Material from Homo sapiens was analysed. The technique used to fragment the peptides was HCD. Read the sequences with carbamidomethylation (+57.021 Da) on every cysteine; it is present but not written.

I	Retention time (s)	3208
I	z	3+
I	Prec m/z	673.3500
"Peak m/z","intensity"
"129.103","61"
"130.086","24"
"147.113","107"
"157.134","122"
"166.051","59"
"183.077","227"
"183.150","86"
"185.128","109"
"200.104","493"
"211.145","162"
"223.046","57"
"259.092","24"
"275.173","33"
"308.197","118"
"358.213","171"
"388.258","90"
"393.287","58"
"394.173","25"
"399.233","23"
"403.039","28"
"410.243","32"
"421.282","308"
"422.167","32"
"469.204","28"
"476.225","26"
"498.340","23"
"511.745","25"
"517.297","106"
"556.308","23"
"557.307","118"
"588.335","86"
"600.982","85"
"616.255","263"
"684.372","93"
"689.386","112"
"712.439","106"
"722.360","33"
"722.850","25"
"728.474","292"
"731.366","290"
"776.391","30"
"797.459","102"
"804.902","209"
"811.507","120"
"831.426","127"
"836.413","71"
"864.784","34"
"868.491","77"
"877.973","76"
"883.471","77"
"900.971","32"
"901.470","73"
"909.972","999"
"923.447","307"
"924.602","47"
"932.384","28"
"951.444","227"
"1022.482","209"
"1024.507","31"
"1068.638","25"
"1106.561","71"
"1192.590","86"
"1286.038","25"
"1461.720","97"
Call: AQPLFPTAGLADM[Oxidation]TAELQK (0.99)
Formula: C89H144N22O29S
Calculated mass: 2017.0190 Da
Error: +4.5 ppm
Order not fixed by the main ion series: A1-Q2, P3-L4, P6-A8
Identified fragments: 129.103 (y1-H2O); 130.086 (y1-NH3); 147.113 (y1); 157.134 (int(LA-CO)); 183.077 (b2-NH3); 183.150 (int(PL-CO)); 185.128 (int(LA)); 200.104 (b2); 211.145 (int(PL)); 275.173 (y2); 358.213 (int(PLF)); 388.258 (y3); 410.243 (b4); 476.225 (y8 2+); 511.745 (y9 2+); 517.297 (y4); 557.307 (b5); 588.335 (y5); 689.386 (y6); 722.360 (y14-H2O 2+); 722.850 (y14-NH3 2+); 731.366 (y14 2+); 804.902 (y15 2+); 836.413 (y7); 877.973 (y17-CH4SO 2+); 883.471 (b9); 900.971 (y17-H2O 2+); 901.470 (y17-NH3 2+); 909.972 (y17 2+); 951.444 (y8); 1022.482 (y9); 1192.590 (y11); 1461.720 (y14)